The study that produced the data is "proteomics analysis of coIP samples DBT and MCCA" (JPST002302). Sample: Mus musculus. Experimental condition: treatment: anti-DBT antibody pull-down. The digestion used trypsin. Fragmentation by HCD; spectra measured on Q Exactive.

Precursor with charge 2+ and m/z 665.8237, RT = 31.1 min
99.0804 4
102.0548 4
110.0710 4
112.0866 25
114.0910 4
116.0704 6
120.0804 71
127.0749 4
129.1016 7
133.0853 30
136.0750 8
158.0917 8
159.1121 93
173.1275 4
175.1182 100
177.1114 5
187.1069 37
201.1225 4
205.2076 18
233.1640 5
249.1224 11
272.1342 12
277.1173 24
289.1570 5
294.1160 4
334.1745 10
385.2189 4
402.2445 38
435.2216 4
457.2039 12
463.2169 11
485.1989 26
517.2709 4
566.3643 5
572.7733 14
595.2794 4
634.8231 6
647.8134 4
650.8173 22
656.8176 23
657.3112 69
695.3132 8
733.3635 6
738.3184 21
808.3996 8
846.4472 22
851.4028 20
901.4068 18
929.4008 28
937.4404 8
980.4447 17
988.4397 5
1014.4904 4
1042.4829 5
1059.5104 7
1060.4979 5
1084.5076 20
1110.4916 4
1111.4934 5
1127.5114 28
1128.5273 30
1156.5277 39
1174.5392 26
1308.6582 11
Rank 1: SVFEIAMELNR with a sodium ion in place of a proton (+21.982 Da) (unlocalised) (confidence 0.90)
From protein: Lipoamide acyltransferase component of branched-chain alpha-keto acid dehydrogenase complex, mitochondrial (Dbt, P53395) | Residues: 366-376 | Precursor neutral mass: 1329.633 Da
Annotated peaks: 102.0548 E immonium | 112.0866 R-NH3 immonium | 120.0804 F immonium | 158.0917 y1-NH3 | 159.1121 a2 | 175.1182 y1 | 187.1069 b2 | 272.1342 y2-NH3 | 289.1570 y2 | 334.1745 b3 | 385.2189 y3-NH3 | 402.2445 y3 | 457.2039 a4 | 485.1989 b4 | 572.7733 y9(2+) | 656.8176 prec-H2O(2+) | 657.3112 prec-NH3(2+) | 733.3635 y6 | 846.4472 y7 | 901.4068 a8 | 929.4008 b8 | 980.4447 y8-NH3 | 1014.4904 a9 | 1042.4829 b9 | 1127.5114 y9-NH3 | 1128.5273 a10 | 1156.5277 b10